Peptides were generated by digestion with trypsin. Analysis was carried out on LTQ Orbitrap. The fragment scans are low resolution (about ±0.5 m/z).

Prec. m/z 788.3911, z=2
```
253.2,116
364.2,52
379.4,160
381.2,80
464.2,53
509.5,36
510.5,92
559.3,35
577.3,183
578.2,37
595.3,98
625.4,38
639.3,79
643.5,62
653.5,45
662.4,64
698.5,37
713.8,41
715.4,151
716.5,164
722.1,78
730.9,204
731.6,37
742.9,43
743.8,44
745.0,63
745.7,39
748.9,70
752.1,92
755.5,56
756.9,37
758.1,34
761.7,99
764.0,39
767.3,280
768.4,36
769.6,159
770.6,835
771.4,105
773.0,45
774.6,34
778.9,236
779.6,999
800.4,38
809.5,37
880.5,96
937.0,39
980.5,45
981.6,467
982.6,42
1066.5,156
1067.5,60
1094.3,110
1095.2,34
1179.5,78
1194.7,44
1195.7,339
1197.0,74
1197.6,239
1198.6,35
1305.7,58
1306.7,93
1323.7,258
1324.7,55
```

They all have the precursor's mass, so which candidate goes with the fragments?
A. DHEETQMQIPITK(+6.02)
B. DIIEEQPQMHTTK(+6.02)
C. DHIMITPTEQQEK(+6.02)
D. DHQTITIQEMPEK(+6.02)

Candidate D. Matches (b and y ions) = 7 for A, 1 for B, 5 for C and 18 for D.

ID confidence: 99%
Identified fragments:
  253.2 b2+
  364.2 b3-NH3+
  379.4 y3+
  381.2 b3+
  464.2 b4-H2O+
  510.5 y4+
  577.3 b5-H2O+
  578.2 b5-H2O+ 13C
  595.3 b5+
  639.3 y5+
  662.4 y11++
  730.9 y12++
  767.3 y6+
  768.4 y6+ 13C
  779.6 p-H2O++
  809.5 b7+
  880.5 y7+
  981.6 y8+
  982.6 y8+ 13C
  1066.5 b9+
  1067.5 b9+ 13C
  1179.5 b10-H2O+
  1195.7 y10+
  1197.6 b10+
  1198.6 b10+ 13C
  1305.7 y11-H2O+
  1306.7 y11-NH3+
  1323.7 y11+
  1324.7 y11+ 13C